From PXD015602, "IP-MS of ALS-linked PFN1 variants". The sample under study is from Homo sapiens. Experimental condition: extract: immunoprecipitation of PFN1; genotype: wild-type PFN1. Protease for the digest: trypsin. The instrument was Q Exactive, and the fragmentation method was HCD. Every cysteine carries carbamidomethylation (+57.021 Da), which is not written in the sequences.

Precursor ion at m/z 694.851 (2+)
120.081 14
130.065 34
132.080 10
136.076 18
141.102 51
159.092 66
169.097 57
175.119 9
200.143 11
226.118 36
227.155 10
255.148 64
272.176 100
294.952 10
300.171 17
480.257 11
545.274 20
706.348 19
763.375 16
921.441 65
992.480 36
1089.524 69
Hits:
1) WLPAGTGPQ(+0.98)AFSR (highly likely)
Calculated monoisotopic mass: 1387.6884 Da
Explained intensity: 79%
Species: Homo sapiens
Measured neutral mass: 1387.687 Da
Order taken from the database: W1-L2, G5-T6, P8-Q9, A10-S12
Assigned peaks: y1 at 175.119, y4 at 480.257, y6 at 706.348, y7 at 763.375, y9 at 921.441, y10 at 992.480, y11 at 1089.524, y11++ at 545.274, b2 at 300.171, a2 at 272.176, int PA-CO at 141.102, int PA at 169.097, int PAG at 226.118, imm F at 120.081, imm W at 159.092